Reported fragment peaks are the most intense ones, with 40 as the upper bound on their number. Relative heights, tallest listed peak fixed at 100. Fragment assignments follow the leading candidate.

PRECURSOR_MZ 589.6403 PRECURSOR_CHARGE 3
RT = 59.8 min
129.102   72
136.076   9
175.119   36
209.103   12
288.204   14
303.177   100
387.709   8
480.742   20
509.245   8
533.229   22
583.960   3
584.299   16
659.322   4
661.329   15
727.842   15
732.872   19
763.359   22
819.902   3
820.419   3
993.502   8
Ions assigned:
y1 +R: 175.119
y2 +Q: 303.177
y4 +DD: 533.229
y5 +K: 661.329
y6(2+) +L: 387.709
y8(2+) +GE: 480.742
y11(2+) +ELD: 659.322
y12(2+) +H: 727.842
y13(2+) +A: 763.359
y13(3+): 509.245
y14(2+) +L: 819.902
b9: 993.502
b13(2+): 732.872
p-NH3(3+): 583.960
internal AH: 209.103
First choice: KLAHELDGELKDDQR [99%]
Modifications: none
Precursor error: +1.8 ppm
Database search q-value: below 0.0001
Protein: Cell division protein ZipA (zipA, A0A2S3WC84)
Position in protein: 254-268
Species: Pseudomonas putida
Neutral mass: 1765.899 Da
Order not shown by the fragments: E5-D7, G8-E9

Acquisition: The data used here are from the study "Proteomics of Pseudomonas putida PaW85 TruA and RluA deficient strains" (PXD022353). Sample from Pseudomonas putida KT2440. Protein cleavage by trypsin. Instrument used: LTQ Orbitrap XL.